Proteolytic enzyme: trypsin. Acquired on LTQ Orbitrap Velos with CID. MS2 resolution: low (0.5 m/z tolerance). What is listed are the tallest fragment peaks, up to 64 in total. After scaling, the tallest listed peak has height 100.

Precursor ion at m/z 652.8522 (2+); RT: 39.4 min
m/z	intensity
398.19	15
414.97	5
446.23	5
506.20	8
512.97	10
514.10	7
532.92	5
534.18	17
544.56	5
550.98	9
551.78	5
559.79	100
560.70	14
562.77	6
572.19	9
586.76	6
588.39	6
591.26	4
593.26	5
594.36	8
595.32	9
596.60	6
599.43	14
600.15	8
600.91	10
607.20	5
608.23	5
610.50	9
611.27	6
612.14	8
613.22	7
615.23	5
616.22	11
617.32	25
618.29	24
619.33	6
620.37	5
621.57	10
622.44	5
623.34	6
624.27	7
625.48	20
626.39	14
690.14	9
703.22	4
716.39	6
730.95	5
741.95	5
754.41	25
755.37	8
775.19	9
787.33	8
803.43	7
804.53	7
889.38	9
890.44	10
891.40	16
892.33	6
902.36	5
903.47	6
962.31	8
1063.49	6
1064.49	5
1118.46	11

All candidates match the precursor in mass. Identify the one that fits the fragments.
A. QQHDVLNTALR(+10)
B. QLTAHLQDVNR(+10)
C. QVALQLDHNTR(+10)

B fits best. Number of matched b and y ions: 3 for A, 10 for B and 2 for C.

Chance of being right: 99%
Peak assignments: {"y3": 398.19, "y4": 512.97, "y6": 754.41, "y7": 891.40, "y8": 962.31, "y9": 1063.49, "y5-H2O": 623.34, "y5-NH3": 624.27, "b5-NH3": 534.18, "b8-H2O": 889.38, "b8-NH3": 890.44, "y6 isotope": 755.37, "y7 isotope": 892.33, "y9 isotope": 1064.49}